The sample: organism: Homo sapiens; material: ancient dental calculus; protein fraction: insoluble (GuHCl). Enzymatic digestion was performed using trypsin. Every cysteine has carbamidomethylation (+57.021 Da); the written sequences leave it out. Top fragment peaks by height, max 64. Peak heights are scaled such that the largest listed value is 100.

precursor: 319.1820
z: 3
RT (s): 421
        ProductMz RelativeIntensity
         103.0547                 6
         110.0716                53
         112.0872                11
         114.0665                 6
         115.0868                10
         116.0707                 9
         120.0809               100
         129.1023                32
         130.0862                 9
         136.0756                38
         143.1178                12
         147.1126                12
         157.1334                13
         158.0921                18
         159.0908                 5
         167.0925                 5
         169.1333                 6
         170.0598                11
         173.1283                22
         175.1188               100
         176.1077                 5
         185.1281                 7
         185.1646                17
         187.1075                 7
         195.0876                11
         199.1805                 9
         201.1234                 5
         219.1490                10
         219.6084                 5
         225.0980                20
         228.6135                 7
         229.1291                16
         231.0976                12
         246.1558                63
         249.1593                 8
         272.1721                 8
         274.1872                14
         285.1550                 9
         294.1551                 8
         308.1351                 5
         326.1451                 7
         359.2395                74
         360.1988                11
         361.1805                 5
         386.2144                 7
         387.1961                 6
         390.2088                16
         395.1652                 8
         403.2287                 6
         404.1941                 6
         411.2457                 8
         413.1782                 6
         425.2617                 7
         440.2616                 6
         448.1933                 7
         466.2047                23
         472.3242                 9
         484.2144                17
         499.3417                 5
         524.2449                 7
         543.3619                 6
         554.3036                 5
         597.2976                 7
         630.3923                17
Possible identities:
- TSHSAIIAR (very high)
Modified residues: none
Monoisotopic mass: 954.5247 Da
Cleavages seen: 6 of 8
Measured neutral mass: 954.524 Da
Ion assignments:
175.1188: y_1 +R
246.1558: y_2 +A
359.2395: y_3 +I
472.3242: y_4 +I
543.3619: y_5 +A
630.3923: y_6 +S
326.1451: b_3 +TSH
413.1782: b_4 +S
484.2144: b_5 +A
597.2976: b_6 +I
158.0921: y_1-NH3
229.1291: y_2-NH3
308.1351: b_3-H2O
395.1652: b_4-H2O
466.2047: b_5-H2O
157.1334: internal AI-CO
185.1281: internal AI
225.0980: internal SH
110.0716: immonium H
112.0872: immonium R-NH3